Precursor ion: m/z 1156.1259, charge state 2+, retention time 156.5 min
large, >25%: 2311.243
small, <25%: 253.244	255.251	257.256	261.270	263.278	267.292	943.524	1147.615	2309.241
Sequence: (+304.21)-TYNFLPEFLDSTQK(+304.21) (confidence 0.60)
Neutral mass: 2310.237 Da
Interpreted peaks: b5 = 943.524; p-NH3²⁺ = 1147.615; p = 2311.243

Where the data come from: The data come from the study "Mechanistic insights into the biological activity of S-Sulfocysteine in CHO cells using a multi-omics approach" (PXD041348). Material from Cricetulus griseus was analysed. The sample: run type: fraction series; strain: CHO-K1 GS; material: cells; extract: tryptic peptides, high pH reversed-phase fraction; fraction: fraction 3. Protease for the digest: trypsin. The mass spectrometer used for acquisition was timsTOF Pro.